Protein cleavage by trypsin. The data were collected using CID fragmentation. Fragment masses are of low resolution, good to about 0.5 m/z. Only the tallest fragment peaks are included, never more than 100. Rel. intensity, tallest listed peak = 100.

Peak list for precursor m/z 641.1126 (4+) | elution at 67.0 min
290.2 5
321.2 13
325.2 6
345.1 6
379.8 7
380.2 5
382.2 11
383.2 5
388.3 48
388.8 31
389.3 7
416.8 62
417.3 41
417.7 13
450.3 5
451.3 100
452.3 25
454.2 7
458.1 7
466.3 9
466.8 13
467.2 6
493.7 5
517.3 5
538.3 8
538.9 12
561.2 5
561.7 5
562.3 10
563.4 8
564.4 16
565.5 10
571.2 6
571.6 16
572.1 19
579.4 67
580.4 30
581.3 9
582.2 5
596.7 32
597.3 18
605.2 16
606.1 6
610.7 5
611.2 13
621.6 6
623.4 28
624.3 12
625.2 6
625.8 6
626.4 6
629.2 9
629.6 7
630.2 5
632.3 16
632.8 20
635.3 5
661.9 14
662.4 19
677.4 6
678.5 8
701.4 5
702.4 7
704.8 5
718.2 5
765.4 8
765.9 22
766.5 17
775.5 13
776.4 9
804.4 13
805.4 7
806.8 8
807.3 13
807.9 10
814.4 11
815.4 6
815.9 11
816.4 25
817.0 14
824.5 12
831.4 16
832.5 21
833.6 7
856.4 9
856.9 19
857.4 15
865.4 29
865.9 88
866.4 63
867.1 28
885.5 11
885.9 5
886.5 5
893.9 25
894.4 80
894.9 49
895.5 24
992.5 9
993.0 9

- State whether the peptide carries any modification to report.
  Yes. To report: a TMTpro tag on K6 and a TMTpro tag on K18.

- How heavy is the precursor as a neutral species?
  From (m/z − 1.00728) × 4 we get 2560.421 Da.

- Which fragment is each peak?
  451.3 [y(1)], 865.9 [b(13)(2+)], 894.4 [b(14)(2+)], 579.4 [y(2)], 416.8 [y(5)(2+)], 388.3 [y(4)(2+)], 580.4 [y(2) iso1], 452.3 [y(1) iso1], 832.5 [y(5)], 466.8 [b(6)(2+) or y(6)(2+)], 775.5 [y(4)], 815.9 [b(12)(2+) or y(12)(2+)], 562.3 [y(2)-NH3], 678.5 [y(3)], 765.4 [b(11)(2+)], 833.6 [y(5) iso1], 702.4 [y(10)(2+)]

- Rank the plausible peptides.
  EAGELK[+304.2071]PEEEITVGPVQK[+304.2071] (99%)